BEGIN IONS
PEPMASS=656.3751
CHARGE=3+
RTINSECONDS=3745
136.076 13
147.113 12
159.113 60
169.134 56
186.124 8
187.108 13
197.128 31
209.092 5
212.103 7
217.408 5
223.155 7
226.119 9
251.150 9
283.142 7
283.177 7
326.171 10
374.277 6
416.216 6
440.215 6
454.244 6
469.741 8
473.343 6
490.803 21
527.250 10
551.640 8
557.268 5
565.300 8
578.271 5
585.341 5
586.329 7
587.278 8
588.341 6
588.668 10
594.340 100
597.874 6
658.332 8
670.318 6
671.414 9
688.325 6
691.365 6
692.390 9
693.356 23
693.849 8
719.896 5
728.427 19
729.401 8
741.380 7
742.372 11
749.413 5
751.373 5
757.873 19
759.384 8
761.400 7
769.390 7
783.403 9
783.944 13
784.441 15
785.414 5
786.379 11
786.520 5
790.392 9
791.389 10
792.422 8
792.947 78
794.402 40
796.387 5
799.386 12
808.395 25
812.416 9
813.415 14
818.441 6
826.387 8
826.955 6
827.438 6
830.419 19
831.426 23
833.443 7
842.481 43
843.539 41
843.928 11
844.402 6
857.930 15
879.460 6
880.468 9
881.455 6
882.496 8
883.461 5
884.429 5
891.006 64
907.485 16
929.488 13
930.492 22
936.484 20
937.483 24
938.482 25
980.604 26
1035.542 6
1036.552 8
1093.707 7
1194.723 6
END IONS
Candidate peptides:
  SVPVENFTIHGGLSRILK [99%]
PTMs: none
Molecular formula: C89H147N25O25
Theoretical neutral mass: 1966.1000 Da
Backbone bonds with an ion: 9 of 17
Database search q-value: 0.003
Measured neutral mass: 1966.103 Da
Cleavage: one end was not made by the enzyme
Order taken from the database: S1-V2, N6-F7, T8-I9, G12-L17
Assigned peaks: y1 (147.113) | a2 (159.113) | b2 (187.108) | internal-PVE (326.171) | internal-PVEN (440.215) | y9 2+ (490.803) | internal-PVENF (587.278) | y16 3+ (594.340) | y11 2+ (597.874) | internal-PVENFT (688.325) | y13 2+ (728.427) | y14-H2O 2+ (783.944) | y14-NH3 2+ (784.441) | y7 (786.520) | y14 2+ (792.947) | y15 2+ (842.481) | y8 (843.539) | y16-NH3 2+ (882.496) | y16 2+ (891.006) | y9 (980.604) | y11 (1194.723)

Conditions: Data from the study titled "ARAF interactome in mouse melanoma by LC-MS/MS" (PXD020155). The analysed material came from Mus musculus. Conditions of this sample: strain: NRAS-mutated mouse melanoma cells; material: cultured melanoma cells; medium: HAM F-12 with 10% fetal bovine serum; extract: anti-ARAF immunoprecipitation, on-bead tryptic digest. Peptides were produced with trypsin as the protease. Instrument used: Q Exactive HF-X. Fragmentation used: HCD.